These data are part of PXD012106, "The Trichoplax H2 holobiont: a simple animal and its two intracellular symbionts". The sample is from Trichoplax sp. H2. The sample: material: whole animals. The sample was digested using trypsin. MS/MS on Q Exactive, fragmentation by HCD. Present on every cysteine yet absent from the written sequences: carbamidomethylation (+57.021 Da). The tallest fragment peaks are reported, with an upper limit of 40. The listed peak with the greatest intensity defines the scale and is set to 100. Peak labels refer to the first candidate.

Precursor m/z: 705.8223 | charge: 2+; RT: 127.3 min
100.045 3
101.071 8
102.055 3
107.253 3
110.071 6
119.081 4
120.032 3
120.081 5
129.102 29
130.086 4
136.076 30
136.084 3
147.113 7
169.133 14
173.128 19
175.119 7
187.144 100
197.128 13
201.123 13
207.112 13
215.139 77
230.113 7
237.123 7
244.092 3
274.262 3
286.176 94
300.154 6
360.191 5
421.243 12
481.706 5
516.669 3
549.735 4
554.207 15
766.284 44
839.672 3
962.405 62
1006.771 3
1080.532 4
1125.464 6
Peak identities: 147.11 (y1) | 554.21 (y4) | 766.28 (y6) | 962.41 (y8) | 481.71 (y8²⁺) | 1125.46 (y9) | 215.14 (b2) | 286.18 (b3) | 129.10 (y1-H2O) | 130.09 (y1-NH3) | 197.13 (b2-H2O) | 187.14 (a2) | 360.19 (internal YPV) | 136.08 (imm Y)
Candidate sequences:
1. TIAYPVPDSCCK (prob. 99%)
Calculated monoisotopic mass: 1409.6319 Da | Precursor mass error: -1.3 ppm | Intensity explained: 75% | Bonds covered: 6 of 11 | Observed mass: 1409.630 Da | Residues the ladder does not order: T1-I2, P5-V6, P7-D8, S9-C11